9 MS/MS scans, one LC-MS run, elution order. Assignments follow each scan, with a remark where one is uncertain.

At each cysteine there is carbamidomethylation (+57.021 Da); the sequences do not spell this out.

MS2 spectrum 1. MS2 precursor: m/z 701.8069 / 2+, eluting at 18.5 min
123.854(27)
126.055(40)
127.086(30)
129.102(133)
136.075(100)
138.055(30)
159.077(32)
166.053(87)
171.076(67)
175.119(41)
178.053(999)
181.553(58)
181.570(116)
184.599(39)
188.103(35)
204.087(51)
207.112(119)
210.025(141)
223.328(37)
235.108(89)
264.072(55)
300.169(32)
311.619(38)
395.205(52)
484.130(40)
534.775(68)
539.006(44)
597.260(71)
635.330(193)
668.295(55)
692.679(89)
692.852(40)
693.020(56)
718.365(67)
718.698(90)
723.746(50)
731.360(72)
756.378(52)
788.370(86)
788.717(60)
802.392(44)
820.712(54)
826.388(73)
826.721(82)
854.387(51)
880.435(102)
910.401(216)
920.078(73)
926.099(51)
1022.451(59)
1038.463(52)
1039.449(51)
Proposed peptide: YAEQGGQASDRGY with an M+1 precursor
P(correct): 98%
Could also be: none found
Mods: none | Elemental formula: C58H84N18O23 | Bond coverage: 6 of 12 | Residues the ladder does not order: Y1-A2, G5-Q7, S9-D10, R11-Y13
Peak annotations: immonium Y (136.075), a2 (207.112), b2 (235.108), y3 (395.205), y5 (597.260), y6 (668.295), y9 (910.401), y10 (1038.463)

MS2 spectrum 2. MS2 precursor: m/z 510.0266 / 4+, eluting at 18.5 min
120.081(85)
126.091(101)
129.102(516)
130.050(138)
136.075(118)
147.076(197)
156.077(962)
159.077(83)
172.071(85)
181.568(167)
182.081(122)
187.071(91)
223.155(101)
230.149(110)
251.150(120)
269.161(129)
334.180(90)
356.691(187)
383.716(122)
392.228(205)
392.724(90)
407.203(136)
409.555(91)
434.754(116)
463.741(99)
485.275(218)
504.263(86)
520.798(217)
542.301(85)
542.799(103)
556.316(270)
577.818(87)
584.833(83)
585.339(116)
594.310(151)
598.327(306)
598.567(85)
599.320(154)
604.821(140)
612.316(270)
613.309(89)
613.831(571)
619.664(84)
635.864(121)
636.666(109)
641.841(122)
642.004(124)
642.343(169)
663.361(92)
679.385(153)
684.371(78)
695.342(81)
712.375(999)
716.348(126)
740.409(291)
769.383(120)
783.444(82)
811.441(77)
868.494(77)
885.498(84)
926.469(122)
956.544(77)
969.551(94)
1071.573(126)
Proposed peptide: LQREANVDAATKKGNTALH
P(correct): 99%
Could also be: none found
Mods: none | Elemental formula: C85H145N29O29 | Error: +0.5 ppm | Bond coverage: 14 of 18 | Termini: one end was not made by the enzyme | Residues the ladder does not order: R3-E4, G14-A17
Peak annotations: y1 (156.077), internal DA-CO (159.077), internal GN (172.071), internal DA (187.071), internal TK (230.149), y2-H2O (251.150), y2 (269.161), b6²⁺ (356.691), y12³⁺ (409.555), y8²⁺ (434.754), b8²⁺ (463.741), y9²⁺ (485.275), y15³⁺ (504.263), y10²⁺ (520.798), y11²⁺ (556.316), y6-H2O (594.310), b5 (598.327), y17³⁺ (599.320), y12-H2O²⁺ (604.821), y6 (612.316), y12²⁺ (613.831), y18³⁺ (642.004), y18³⁺ 13C (642.343), y13²⁺ (663.361), b6-NH3 (695.342), b6 (712.375), y7 (740.409), a7 (783.444), b7 (811.441), y8 (868.494), b8 (926.469), y9 (969.551)

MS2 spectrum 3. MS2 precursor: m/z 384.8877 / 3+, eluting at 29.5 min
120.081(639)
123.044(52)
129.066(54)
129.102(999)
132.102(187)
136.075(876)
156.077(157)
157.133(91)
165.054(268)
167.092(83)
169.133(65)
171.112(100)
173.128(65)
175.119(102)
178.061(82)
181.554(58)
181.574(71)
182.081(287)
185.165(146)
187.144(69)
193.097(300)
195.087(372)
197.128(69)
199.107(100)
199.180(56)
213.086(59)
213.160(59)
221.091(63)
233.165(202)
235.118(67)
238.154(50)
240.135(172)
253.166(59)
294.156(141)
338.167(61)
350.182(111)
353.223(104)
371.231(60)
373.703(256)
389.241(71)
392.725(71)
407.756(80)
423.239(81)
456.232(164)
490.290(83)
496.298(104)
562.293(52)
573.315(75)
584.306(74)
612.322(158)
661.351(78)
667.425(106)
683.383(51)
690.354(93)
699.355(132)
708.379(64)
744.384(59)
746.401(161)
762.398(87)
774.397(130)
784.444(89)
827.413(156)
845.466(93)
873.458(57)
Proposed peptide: VLIGASGVGRSH
P(correct): 90%
Could also be: none found
Mods: none | Elemental formula: C49H85N17O15 | Error: +0.1 ppm | Bond coverage: 6 of 11 | Termini: one end was not made by the enzyme | Residues the ladder does not order: V1-L2, G4-A5, G7-V8, G9-S11
Peak annotations: y1 (156.077), a2 (185.165), b2 (213.160), y7²⁺ (350.182), y4 (456.232), b11-H2O²⁺ (490.290), y6 (612.322), y7 (699.355), y9 (827.413)

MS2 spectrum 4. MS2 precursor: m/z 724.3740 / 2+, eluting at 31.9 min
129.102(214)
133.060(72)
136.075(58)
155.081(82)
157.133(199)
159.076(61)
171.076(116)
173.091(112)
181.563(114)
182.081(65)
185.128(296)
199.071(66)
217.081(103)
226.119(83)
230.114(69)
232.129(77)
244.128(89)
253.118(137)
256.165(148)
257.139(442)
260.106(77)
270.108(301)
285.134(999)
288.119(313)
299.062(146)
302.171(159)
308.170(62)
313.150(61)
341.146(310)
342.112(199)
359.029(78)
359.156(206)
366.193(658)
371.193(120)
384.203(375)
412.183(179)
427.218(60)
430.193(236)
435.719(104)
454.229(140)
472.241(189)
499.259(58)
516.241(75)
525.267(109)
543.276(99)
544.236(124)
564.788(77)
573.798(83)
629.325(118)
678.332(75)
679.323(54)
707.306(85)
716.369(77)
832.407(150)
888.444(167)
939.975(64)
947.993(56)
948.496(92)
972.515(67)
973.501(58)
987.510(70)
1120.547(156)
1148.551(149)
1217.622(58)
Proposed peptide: SGAKDAVTTGVTGAVN
P(correct): 80%
Could also be: anything else (20%)
Peak annotations: y1 (133.060), y2 (232.129), b10-H2O²⁺ (435.719), y6-NH3 (543.276), b7 (629.325), b10 (888.444), b11 (987.510)

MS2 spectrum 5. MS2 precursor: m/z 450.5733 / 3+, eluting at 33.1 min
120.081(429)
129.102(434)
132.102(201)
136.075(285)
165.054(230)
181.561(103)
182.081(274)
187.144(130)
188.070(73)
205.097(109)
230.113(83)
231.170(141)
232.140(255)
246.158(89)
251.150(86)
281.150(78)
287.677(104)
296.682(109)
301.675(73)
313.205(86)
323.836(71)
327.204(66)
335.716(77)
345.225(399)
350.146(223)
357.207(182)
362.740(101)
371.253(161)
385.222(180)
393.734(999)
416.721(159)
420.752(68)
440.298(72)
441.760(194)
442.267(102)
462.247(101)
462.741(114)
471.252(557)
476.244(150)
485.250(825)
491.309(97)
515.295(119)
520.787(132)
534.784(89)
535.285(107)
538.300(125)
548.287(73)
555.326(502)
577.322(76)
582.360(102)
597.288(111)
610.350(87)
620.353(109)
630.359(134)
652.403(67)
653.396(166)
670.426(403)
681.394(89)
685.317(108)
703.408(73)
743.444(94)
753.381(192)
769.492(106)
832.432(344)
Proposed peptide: RKSFTPDHVVY with an M+1 precursor
P(correct): 99%
Could also be: none found
Mods: none | Elemental formula: C62H93N17O17 | Bond coverage: 5 of 10 | Residues the ladder does not order: R1-T5, P6-D7
Peak annotations: immonium F (120.081), immonium Y (136.075), y1 (182.081), b4-H2O²⁺ (251.150), y2 (281.150), b5-H2O²⁺ (301.675), internal PDH (350.146), b7²⁺ (416.721), b8-H2O²⁺ (476.244), b8²⁺ (485.250), b9²⁺ (534.784), b9²⁺ 13C (535.285), internal PDHVV (548.287), b5 (620.353), b7 (832.432)

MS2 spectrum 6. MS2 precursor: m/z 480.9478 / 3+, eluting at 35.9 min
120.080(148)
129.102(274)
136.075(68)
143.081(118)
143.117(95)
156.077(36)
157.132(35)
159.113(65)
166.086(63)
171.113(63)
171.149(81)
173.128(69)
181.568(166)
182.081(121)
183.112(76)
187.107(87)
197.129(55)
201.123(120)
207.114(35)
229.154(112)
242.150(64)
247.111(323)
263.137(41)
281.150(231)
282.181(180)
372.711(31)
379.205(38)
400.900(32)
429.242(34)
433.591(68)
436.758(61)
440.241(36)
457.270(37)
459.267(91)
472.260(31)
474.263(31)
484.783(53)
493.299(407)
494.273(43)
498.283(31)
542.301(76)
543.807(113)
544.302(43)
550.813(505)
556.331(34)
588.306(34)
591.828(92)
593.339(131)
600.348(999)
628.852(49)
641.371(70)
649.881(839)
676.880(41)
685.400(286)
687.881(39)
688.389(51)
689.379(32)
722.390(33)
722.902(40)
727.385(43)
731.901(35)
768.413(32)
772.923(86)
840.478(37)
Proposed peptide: AAVVDKIRENRGL
P(correct): 99%
Could also be: none found
Mods: none | Elemental formula: C61H109N21O19 | Error: +0.5 ppm | Bond coverage: 8 of 12 | Termini: one end was not made by the enzyme | Residues the ladder does not order: K6-I7, N10-L13
Peak annotations: b2 (143.081), y2-H2O (171.113), b3 (242.150), y6²⁺ (372.711), y11³⁺ (433.591), y12³⁺ (457.270), y4 (459.267), y8-NH3²⁺ (484.783), y8²⁺ (493.299), y9-NH3²⁺ (542.301), y9²⁺ (550.813), y5 (588.306), y10-NH3²⁺ (591.828), y10²⁺ (600.348), y11-NH3²⁺ (641.371), y11²⁺ (649.881), y12-NH3²⁺ (676.880), y12²⁺ (685.400), y6-NH3 (727.385), y7-NH3 (840.478)

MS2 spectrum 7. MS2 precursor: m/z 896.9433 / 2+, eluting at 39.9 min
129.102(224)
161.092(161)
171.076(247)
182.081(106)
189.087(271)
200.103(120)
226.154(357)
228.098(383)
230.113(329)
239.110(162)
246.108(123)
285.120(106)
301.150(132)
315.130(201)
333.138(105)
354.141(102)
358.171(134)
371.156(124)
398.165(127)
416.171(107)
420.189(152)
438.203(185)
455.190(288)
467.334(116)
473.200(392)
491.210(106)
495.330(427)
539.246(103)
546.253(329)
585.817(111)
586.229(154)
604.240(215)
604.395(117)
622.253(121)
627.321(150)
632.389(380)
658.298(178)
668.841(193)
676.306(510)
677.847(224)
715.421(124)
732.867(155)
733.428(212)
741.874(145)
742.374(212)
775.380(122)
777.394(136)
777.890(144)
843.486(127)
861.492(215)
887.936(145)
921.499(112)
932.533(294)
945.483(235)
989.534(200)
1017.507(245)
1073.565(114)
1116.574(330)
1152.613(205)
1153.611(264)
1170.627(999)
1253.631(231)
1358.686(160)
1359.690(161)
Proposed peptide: TSGSTGMPKGIVHTQAGY with an M+1 precursor
P(correct): 99%
Could also be: none found
Mods: none | Elemental formula: C76H122N22O26S | Bond coverage: 15 of 17 | Residues the ladder does not order: T1-S2, G10-I11
Peak annotations: a2 (161.092), b2-H2O (171.076), y1 (182.081), b2 (189.087), internal QA (200.103), internal PK (226.154), b3-H2O (228.098), internal TQ (230.113), b3 (246.108), internal TQA (301.150), b4-H2O (315.130), b4 (333.138), internal TQAG (358.171), b5-H2O (416.171), y4-H2O (420.189), y4 (438.203), b6-H2O (473.200), b6 (491.210), internal PKGIV (495.330), y5 (539.246), y11²⁺ (585.817), b7-H2O (604.240), b7 (622.253), b13²⁺ (627.321), internal PKGIVH (632.389), y6-H2O (658.298), b14-H2O²⁺ (668.841), y6 (676.306), b14²⁺ (677.847), b15-H2O²⁺ (732.867), b15²⁺ (741.874), b15²⁺ 13C (742.374), y7 (775.380), b16²⁺ (777.394), b16²⁺ 13C (777.890), parent-NH3²⁺ (887.936), y9 (945.483), b11 (1017.507), y10 (1073.565), b12 (1116.574), y11-H2O (1152.613), y11-NH3 (1153.611), y11 (1170.627), b13 (1253.631), y13 (1358.686), y13 13C (1359.690)

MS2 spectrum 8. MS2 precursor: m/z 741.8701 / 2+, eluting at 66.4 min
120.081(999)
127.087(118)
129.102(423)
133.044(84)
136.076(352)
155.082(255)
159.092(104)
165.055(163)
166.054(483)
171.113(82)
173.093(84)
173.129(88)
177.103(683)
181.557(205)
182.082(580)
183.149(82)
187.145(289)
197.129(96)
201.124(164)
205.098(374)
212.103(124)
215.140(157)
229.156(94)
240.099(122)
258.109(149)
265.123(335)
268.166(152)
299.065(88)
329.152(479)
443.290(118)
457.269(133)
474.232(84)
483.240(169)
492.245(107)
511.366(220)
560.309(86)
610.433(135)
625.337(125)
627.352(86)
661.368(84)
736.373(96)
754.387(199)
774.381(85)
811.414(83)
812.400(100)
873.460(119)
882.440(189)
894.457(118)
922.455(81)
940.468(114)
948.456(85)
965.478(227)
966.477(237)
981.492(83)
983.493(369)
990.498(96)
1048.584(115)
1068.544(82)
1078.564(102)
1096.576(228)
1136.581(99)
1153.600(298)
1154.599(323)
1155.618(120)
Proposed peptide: GPLKDNEQTIGFY with an M+1 precursor
P(correct): 99%
Could also be: none found
Mods: none | Elemental formula: C67H100N16O22 | Bond coverage: 9 of 12 | Residues the ladder does not order: G1-P2, K4-N6
Peak annotations: immonium F (120.081), a2 (127.087), immonium Y (136.076), b2 (155.082), internal IG (171.113), internal GF-CO (177.103), y1 (182.082), internal TI-CO (187.145), internal TI-H2O (197.129), internal GF (205.098), internal TI (215.140), internal EQ-H2O (240.099), internal EQ (258.109), b3 (268.166), y2 (329.152), b9-H2O²⁺ (483.240), b9²⁺ (492.245), b6 (625.337), b7-H2O (736.373), b7 (754.387), b8 (882.440), b9-H2O (965.478), b9-NH3 (966.477), b9 (983.493), b10-H2O (1078.564), b10 (1096.576), b11-NH3 (1136.581), b11 (1153.600), b11 13C (1154.599)

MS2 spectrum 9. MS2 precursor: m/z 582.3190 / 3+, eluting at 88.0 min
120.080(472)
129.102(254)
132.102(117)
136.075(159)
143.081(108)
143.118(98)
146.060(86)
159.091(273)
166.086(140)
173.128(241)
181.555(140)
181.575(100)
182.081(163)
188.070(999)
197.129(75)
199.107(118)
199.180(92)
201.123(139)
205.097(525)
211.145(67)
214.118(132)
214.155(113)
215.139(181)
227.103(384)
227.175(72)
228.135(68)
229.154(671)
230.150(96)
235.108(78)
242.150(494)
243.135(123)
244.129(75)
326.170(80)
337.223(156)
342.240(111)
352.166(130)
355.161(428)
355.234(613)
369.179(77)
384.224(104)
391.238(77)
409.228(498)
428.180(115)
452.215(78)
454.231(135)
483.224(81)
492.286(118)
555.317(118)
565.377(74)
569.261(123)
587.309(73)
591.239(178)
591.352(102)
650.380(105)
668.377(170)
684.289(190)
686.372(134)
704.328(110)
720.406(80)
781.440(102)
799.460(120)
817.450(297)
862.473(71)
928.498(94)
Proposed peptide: EKTVEVLEPEVTKLM
P(correct): 99%
Could also be: none found
Mods: none | Elemental formula: C77H133N17O26S | Error: +1.3 ppm | Bond coverage: 8 of 14 | Termini: one end was not made by the enzyme | Residues the ladder does not order: E1-E5, K13-M15
Peak annotations: a2 (230.150), y3 (391.238), y7²⁺ (409.228), y4 (492.286), b5 (587.309), y5 (591.352), b6 (686.372), y6 (720.406), b7-H2O (781.440), b7 (799.460), y7 (817.450), b8 (928.498)

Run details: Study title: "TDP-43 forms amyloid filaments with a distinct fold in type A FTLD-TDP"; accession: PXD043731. Taxonomy: Homo sapiens. The study determines cryo-EM structures of assembled TDP-43 filaments from prefrontal cortex of individuals with type A FTLD-TDP. Mass spectrometry of the sarkosyl-insoluble, pronase-treated filament fraction was used to identify post-translational modifications of assembled TDP-43. The two runs are STAGE-tip fractions of chymotryptic digests; there is no control group. Digestion protease: chymotrypsin. The fragmentation method was HCD, and the measurements were made on Orbitrap Eclipse.